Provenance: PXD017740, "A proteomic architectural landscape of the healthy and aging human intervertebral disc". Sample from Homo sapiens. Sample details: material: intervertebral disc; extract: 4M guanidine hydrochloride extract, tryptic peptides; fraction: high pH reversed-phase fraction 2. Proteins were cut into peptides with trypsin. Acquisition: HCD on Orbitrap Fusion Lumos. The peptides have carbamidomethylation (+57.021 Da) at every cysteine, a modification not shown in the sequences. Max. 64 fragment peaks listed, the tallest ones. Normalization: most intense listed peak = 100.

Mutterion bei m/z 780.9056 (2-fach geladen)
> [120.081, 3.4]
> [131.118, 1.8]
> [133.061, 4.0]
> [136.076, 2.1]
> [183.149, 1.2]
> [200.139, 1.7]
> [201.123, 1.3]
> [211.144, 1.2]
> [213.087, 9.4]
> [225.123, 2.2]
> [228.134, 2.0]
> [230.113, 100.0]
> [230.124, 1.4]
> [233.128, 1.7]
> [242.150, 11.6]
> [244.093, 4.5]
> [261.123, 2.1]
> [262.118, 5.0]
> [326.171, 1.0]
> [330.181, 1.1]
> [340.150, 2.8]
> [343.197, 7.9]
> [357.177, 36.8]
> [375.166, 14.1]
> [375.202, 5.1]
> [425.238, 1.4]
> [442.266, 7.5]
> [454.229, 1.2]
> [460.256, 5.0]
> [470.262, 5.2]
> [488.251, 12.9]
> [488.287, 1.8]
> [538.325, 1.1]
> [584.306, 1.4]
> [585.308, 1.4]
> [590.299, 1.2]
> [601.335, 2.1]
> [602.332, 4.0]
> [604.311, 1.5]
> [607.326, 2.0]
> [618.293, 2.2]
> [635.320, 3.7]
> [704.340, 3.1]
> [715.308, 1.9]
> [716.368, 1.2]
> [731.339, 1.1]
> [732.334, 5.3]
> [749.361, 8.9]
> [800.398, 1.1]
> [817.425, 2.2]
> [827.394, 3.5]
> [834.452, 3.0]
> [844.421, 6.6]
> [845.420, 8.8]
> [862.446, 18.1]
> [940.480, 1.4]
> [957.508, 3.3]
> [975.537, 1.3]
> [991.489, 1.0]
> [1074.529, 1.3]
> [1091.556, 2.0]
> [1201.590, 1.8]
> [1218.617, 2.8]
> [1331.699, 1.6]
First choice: LQDIPYNIFNLPN - very strong
Mass error: -1.1 ppm
Share of listed intensity explained: 79%
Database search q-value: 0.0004
Protein: Osteomodulin (OMD, Q99983)
Order not shown by the fragments: L1-Q2, P5-N7, F9-N10
Peak labels:
imm F 120.081
y1 133.061
imm Y 136.076
IP-CO internal 183.149
NI-CO internal 200.139
IP internal 211.144
y2-NH3 213.087
b2-NH3 225.123
NI internal 228.134
y2 230.113
PY-CO internal 233.128
b2 242.150
QD internal 244.093
PY internal 261.123
FN internal 262.118
y3-NH3 326.171
b3-NH3 340.150
y3 343.197
b3 357.177
PYN internal 375.166
NIF internal 375.202
a4 442.266
QDIP internal 454.229
b4 470.262
IPYN internal 488.251
IFNL internal 488.287
y5 604.311
PYNIF internal 635.320
PYNIFN internal 749.361
b7-NH3 827.394
b7 844.421
b8-NH3 940.480
b8 957.508
y9-NH3 1074.529
y9 1091.556
b10-NH3 1201.590
b10 1218.617
b11 1331.699